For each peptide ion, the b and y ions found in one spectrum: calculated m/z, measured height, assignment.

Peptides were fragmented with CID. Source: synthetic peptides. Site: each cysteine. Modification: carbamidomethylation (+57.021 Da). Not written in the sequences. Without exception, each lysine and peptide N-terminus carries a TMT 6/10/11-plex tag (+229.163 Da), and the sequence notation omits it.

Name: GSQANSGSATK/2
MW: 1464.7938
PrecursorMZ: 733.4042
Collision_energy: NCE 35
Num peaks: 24
287.192 10 b1+
346.711 10 y5++
374.224 31 b2+
376.276 69 y1+
477.323 64 y2+
482.767 5 y8++
502.282 86 b3+
546.796 5 y9++
548.361 46 y3+
573.319 61 b4+
590.312 10 y10++
635.393 46 y4+
687.362 100 b5+
692.414 73 y5+
774.394 53 b6+
779.446 66 y6+
831.416 29 b7+
893.489 78 y7+
918.448 56 b8+
964.526 93 y8+
989.485 66 b9+
1090.533 69 b10+
1092.585 29 y9+
1179.617 37 y10+

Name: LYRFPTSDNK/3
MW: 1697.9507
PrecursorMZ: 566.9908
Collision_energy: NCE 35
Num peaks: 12
331.713 15 b3++
343.254 4 b1+
376.276 8 y1+
490.319 50 y2+
519.277 8 y7++
547.813 4 b7++
605.346 100 y3+
662.419 12 b3+
678.859 12 y9++
692.378 12 y4+
793.425 12 y5+
890.478 8 y6+

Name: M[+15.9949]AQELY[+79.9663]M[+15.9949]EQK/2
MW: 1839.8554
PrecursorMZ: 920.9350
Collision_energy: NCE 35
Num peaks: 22
376.276 85 y1+
377.206 52 b1+
448.243 32 b2+
504.334 100 y2+
512.225 54 y5++
568.767 2 y6++
576.301 60 b3+
633.377 34 y3+
697.317 2 y8++
705.344 64 b4+
732.836 8 y9++
780.412 37 y4+
818.428 65 b5+
1023.442 48 y5+
1061.458 35 b6+
1136.526 80 y6+
1208.493 8 b7+
1265.569 7 y7+
1337.536 62 b8+
1393.627 4 y8+
1464.664 68 y9+
1465.594 79 b9+

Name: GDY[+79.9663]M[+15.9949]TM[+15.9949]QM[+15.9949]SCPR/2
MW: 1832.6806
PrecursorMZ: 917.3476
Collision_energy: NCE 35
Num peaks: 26
272.172 18 y2+
287.192 6 b1+
397.668 3 y6++
402.219 100 b2+
432.202 22 y3+
519.234 32 y4+
521.709 4 y8++
595.227 4 y9++
645.248 7 b3+
666.270 16 y5+
716.742 5 y10++
774.255 2 y11++
792.284 16 b4+
794.328 26 y6+
893.331 25 b5+
941.364 16 y7+
1040.367 6 b6+
1042.411 9 y8+
1168.425 18 b7+
1189.447 4 y9+
1315.461 12 b8+
1402.493 6 b9+
1432.477 49 y10+
1547.503 5 y11+
1562.523 11 b10+
1659.576 6 b11+

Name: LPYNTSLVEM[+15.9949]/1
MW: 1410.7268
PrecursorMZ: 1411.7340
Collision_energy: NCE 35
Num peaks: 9
603.370 5 b3+
717.413 9 b4+
818.461 13 b5+
905.493 20 b6+
972.434 2 y8+
1018.577 53 b7+
1069.487 30 y9+
1117.646 100 b8+
1246.688 92 b9+

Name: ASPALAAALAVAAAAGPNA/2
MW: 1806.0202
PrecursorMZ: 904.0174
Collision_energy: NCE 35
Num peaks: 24
301.207 10 b1+
358.172 7 y4+
429.209 46 y5+
500.246 27 y6+
571.283 32 y7+
642.321 37 y8+
669.413 5 b5+
740.450 7 b6+
741.389 22 y9+
811.488 12 b7+
812.426 22 y10+
882.525 24 b8+
925.510 5 y11+
995.609 24 b9+
996.547 10 y12+
1066.646 27 b10+
1067.584 12 y13+
1138.621 7 y14+
1165.714 51 b11+
1236.751 41 b12+
1307.788 49 b13+
1378.826 100 b14+
1449.863 17 b15+
1506.884 17 b16+

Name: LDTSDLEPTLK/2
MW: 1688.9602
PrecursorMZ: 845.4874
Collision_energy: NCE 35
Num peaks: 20
343.254 7 b1+
376.276 20 y1+
458.281 37 b2+
489.360 9 y2+
559.329 6 b3+
590.407 3 y3+
646.361 5 b4+
687.460 100 y4+
761.388 86 b5+
816.503 13 y5+
874.472 17 b6+
929.587 56 y6+
1003.515 71 b7+
1044.614 7 y7+
1100.567 1 b8+
1131.646 9 y8+
1201.615 5 b9+
1232.694 28 y9+
1314.699 8 b10+
1347.720 12 y10+

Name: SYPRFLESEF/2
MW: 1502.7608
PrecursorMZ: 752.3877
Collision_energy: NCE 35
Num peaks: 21
317.202 10 b1+
440.748 5 b5++
480.266 19 b2+
497.290 12 b6++
511.203 1 y4+
512.759 1 y8++
561.811 53 b7++
577.318 3 b3+
594.290 3 y9++
605.327 34 b8++
624.288 1 y5+
669.848 100 b9++
733.419 6 b4+
880.488 3 b5+
927.457 1 y7+
993.572 4 b6+
1024.510 29 y8+
1122.615 8 b7+
1187.573 12 y9+
1209.646 4 b8+
1338.689 4 b9+